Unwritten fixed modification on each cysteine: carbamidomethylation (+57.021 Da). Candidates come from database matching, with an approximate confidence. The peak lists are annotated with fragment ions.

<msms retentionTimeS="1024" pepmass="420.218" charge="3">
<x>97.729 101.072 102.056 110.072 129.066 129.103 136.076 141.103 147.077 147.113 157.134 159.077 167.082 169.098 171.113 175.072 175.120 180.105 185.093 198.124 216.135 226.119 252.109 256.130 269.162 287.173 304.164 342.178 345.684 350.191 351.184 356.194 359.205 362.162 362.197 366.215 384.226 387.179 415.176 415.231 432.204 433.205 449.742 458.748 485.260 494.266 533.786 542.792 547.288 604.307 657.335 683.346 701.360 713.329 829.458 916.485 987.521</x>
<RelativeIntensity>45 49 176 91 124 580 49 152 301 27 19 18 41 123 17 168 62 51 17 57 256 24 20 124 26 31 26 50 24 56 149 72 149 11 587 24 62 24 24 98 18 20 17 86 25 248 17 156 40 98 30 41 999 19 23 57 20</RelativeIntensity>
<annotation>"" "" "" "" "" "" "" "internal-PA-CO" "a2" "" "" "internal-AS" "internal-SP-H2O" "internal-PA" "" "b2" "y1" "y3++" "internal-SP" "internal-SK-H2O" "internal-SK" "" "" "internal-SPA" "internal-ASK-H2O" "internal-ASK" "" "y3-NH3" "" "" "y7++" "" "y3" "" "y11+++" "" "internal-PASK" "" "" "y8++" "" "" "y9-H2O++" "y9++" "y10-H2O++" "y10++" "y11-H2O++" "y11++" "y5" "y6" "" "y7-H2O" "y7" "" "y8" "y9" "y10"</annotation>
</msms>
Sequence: SSPASKPGSTPSR, 99%
Elemental formula: C51H87N17O20
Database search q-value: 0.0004
Protein: Microtubule-associated protein RP/EB family member 2 (Mapre2, Q8R001)
Measured neutral mass: 1257.632 Da

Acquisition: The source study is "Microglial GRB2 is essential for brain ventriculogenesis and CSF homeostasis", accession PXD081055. This one is from Mus musculus. Conditions of this sample: material: whole brain; genotype: wild type (Grb2 fl/fl control). Protease used: trypsin. These are HCD spectra acquired on Q Exactive Plus.